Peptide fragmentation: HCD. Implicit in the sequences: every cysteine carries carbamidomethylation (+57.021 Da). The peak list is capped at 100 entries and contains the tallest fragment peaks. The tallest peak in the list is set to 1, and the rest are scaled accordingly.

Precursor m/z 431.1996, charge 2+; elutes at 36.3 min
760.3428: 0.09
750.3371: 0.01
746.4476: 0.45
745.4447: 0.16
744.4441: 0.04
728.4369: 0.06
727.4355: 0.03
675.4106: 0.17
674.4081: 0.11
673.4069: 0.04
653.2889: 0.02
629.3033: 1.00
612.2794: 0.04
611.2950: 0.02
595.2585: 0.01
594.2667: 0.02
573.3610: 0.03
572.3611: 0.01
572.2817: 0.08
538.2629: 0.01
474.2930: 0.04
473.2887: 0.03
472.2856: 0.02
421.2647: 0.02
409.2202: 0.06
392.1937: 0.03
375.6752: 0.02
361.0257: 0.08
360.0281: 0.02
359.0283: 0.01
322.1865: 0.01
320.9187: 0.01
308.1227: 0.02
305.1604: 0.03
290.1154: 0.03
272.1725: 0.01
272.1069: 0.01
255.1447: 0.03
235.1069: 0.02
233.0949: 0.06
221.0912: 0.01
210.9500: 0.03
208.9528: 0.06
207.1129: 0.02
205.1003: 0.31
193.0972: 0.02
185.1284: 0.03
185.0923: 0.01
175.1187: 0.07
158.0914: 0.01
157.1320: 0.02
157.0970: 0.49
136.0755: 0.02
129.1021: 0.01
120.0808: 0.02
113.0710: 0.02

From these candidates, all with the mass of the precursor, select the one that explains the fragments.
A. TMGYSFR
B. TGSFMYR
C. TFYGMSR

Choice A (TMGYSFR). Ion types: b and y; matched: 8 for A, 2 for B and 2 for C.

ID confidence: 0.99
Peaks accounted for:
* 175.1187 = y1
* 322.1865 = y2
* 409.2202 = y3
* 572.2817 = y4
* 629.3033 = y5
* 760.3428 = y6
* 233.0949 = b2
* 290.1154 = b3
* 158.0914 = y1-NH3
* 305.1604 = y2-NH3
* 392.1937 = y3-NH3
* 611.2950 = y5-H2O
* 612.2794 = y5-NH3
* 272.1069 = b3-H2O
* 205.1003 = a2
* 193.0972 = int(GY-CO)
* 207.1129 = int(SF-CO)
* 221.0912 = int(GY)
* 235.1069 = int(SF)
* 308.1227 = int(GYS)
* 120.0808 = F immonium
* 136.0755 = Y immonium